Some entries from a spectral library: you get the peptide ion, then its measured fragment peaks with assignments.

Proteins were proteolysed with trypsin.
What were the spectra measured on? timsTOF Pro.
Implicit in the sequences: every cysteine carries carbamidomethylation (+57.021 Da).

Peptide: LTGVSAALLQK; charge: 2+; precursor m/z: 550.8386
197.13=6
230.11=4 int SAA
252.14=4
254.15=21
257.16=9 y2-18
258.15=20 y2-17
269.18=7
275.17=12 y2
284.16=4
286.14=4
287.14=5
315.16=4 int GVSA
315.20=8
315.24=4
325.19=6
343.20=14 int SAAL
343.23=7
344.20=16
353.22=6 b4-18
354.21=5
357.24=4
358.17=5
368.19=12
382.21=20
388.25=20 y3
400.23=5
400.25=5
410.25=4
438.27=4
454.26=6
456.28=7
460.26=4
466.28=4
471.29=6
476.25=4
481.28=4
484.31=6 y4-17
487.25=6
499.29=31
501.34=16 y4
501.35=4
519.27=5
537.35=5
538.30=4
548.96=4
555.32=8
555.35=7 y5-17
557.34=4
572.34=7
572.38=29 y5
583.32=6
584.37=5
600.34=14
612.37=10
626.38=4 y6-17
643.41=33 y6
713.42=4 b8
730.44=100 y7
730.47=9
829.51=8 y8
869.51=27 y9-17
886.53=39 y9
886.58=5
987.58=21 y10
Estimated confidence: 0.99

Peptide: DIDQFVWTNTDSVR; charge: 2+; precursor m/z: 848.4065
229.12=4 b2
244.09=8 int DQ
361.22=4 y3
374.14=9
391.15=11
414.20=3
472.20=19 b4
474.20=7
489.74=3 y8^2
490.23=5 int DQFV
503.24=3
506.19=5
529.24=3
548.11=3
558.29=3
569.30=3
574.25=8
577.29=14 y5
584.23=5
591.28=19 a5
599.29=4
601.23=3
601.25=3
601.27=3
605.25=6
607.31=4
619.27=42 b5
630.60=3
658.78=3
673.32=5
688.23=3
691.33=18 y6
700.33=3 b6-18
701.32=9
717.94=3
718.34=15 b6
727.35=6
739.34=3
741.36=3
756.04=3
774.37=6 y7-18
792.38=40 y7
792.42=3
792.45=3
817.30=3
887.41=3
894.47=4
904.42=7 b7
905.45=3
918.54=3
934.45=5
936.44=3
960.44=8
978.46=100 y8
979.50=4
1050.50=3
1077.53=53 y9
1225.62=6
1250.57=3
1351.64=4
1468.69=3
1660.76=5
1695.83=10
2374.19=6
Estimated confidence: 0.99

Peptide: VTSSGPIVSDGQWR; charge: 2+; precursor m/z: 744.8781
270.15=7 b3-18
327.20=11
339.24=18
348.12=6
355.20=5 int SGPI
375.19=6 b4
414.20=12 b5-18
432.20=8 b5
437.29=6
489.26=7 y3
499.29=5
529.27=15 b6
529.29=6
543.28=10
546.27=25 y4
548.30=6
557.78=15 y10^2
559.29=7
562.17=11
589.30=5
591.29=8
595.76=5
610.32=5
610.74=5
614.34=6
626.28=6
626.93=5
633.30=7
634.74=6
641.30=6
642.35=19 b7
647.32=6
654.78=5
661.31=14 y5
677.84=7
678.33=6
685.27=7
686.34=8 y13-18^2
686.87=5
688.80=5
695.34=34 y13^2
700.77=6
702.37=7
713.88=6
714.42=7
730.30=7
739.95=6
741.42=22 b8
746.82=5
748.33=100 y6
847.40=83 y7
902.36=5
960.49=7 y8
977.36=14
1057.54=42 y9
1059.54=9
1074.52=7
1114.56=46 y10
1114.58=11
1201.60=24 y11
1288.62=34 y12
1487.62=12
1488.74=42 parent
1488.75=52
Estimated confidence: 0.99

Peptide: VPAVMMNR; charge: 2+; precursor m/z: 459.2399
203.13=2
208.14=2
210.11=2
226.05=1
238.09=2
242.06=2
255.11=3
257.14=2
263.09=2
268.17=2 b3
272.14=8 y2-17
275.12=1
285.06=1
289.16=2 y2
299.14=3
300.67=2
302.15=2 int AVM
317.22=1
320.16=1
339.12=2
361.16=2
368.14=1
369.12=2
371.21=4
377.18=2
385.17=2
386.15=6
399.20=3 int PAVM
403.17=2 y3-17
403.19=2
405.17=2
409.70=2 y7^2
420.20=11 y3
421.22=2
435.15=2
481.08=1
507.23=2
514.18=2
517.19=5
522.25=1
530.25=2 int PAVMM
533.23=1 y4-18
551.24=38 y4
553.23=2
564.34=2
591.28=1
632.31=2
643.39=1
650.31=49 y5
652.30=2
652.32=7
653.35=1
662.30=2
685.32=3
704.33=4 y6-17
705.32=3
707.30=1
708.32=2
721.35=100 y6
723.38=2
724.37=2
802.39=2
818.40=23 y7
820.40=9
Estimated confidence: 0.99